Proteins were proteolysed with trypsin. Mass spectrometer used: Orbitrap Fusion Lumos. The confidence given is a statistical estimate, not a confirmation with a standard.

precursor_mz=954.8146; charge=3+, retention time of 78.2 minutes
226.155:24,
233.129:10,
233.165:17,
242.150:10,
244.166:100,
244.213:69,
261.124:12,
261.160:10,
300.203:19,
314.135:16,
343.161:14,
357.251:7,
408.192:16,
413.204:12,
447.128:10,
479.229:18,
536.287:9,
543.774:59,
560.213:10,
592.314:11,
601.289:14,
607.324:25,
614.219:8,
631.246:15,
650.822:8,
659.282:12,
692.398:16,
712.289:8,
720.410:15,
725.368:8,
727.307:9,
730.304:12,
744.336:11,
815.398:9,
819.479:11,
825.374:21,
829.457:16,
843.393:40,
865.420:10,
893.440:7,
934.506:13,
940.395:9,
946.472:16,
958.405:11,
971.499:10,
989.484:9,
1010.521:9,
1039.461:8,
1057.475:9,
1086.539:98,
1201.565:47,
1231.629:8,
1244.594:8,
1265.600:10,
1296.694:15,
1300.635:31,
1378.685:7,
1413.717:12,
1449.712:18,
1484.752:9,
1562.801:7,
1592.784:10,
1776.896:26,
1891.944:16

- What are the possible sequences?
  ALGC(cam)NDLVKPYFAIVDPC(cam)HSFTLPK (0.99)

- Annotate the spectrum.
  y2 = 244.166, y3 = 357.251, y6 = 692.398, y7 = 829.457, y8 = 989.484, y9 = 1086.539, y9^2+ = 543.774, y10 = 1201.565, y10^2+ = 601.289, y11 = 1300.635, y11^2+ = 650.822, y12 = 1413.717, y13 = 1484.752, y16 = 1891.944, y16^2+ = 946.472, y17^2+ = 1010.521, y23^3+ = 893.440, b3 = 242.150, b6 = 631.246, b7 = 744.336, b8 = 843.393, b9 = 971.499, b11 = 1231.629, b12 = 1378.685, b13 = 1449.712, b13^2+ = 725.368, b14 = 1562.801, b16 = 1776.896, y2-H2O = 226.155, b6-NH3 = 614.219, b7-NH3 = 727.307, b22-H2O^2+ = 1244.594, int. PY-CO = 233.129, int. PY = 261.124, int. NDL = 343.161, int. PYF = 408.192, int. GC(cam)ND = 447.128, int. PYFA = 479.229, int. KPYF = 536.287, int. PYFAI = 592.314